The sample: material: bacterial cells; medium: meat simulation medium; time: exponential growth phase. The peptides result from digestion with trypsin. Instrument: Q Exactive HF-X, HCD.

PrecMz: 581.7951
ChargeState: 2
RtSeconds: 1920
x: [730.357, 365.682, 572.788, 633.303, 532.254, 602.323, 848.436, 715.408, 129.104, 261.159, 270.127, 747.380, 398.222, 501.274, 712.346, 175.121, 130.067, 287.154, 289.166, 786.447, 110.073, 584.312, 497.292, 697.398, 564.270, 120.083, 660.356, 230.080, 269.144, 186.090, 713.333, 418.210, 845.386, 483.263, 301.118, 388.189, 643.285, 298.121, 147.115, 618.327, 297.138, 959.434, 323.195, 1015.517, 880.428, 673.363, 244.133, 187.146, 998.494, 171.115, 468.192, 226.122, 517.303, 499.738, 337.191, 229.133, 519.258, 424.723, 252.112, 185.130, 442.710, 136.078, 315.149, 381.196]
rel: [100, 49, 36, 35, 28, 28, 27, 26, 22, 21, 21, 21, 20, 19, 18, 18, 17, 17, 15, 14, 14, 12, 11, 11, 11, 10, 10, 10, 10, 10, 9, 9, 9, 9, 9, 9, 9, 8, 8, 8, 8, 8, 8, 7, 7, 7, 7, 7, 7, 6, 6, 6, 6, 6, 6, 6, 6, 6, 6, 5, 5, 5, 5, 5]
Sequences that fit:
1. QWTSYVHNK, 0.99
Modifications: none | Chemical formula: C53H75N15O15 | Theoretical neutral mass: 1161.5567 Da | Matched intensity: 44% | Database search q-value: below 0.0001 | Neutral mass: 1161.576 Da | Stretches of unproven order: Q1-W2, T3-S4
Peak assignments:
imm. H: 110.073
y1-H2O: 129.104
imm. Y: 136.078
y1: 147.115
y2-NH3: 244.133
internal-HN: 252.112
y2: 261.159
a2: 287.154
b2-H2O: 297.138
b2-NH3: 298.121
b2: 315.149
y6-NH3 2+: 365.682
y3-NH3: 381.196
y3: 398.222
y7 2+: 424.723
b7-H2O 2+: 442.710
y4: 497.292
b8-H2O 2+: 499.738
parent-H2O 2+: 572.788
y5: 660.356
y6-NH3: 730.357
y7: 848.436
Likely also present: SGDKITIANDPTNENR/3 at m/z 582.29, with y1 175.121, y2 289.166, b4 388.189, y3 418.210, b5 501.274, y4 532.254, b6 602.323, y5 633.303, b7 715.408, b8 786.447, y7 845.386, y8 959.434, b10 1015.517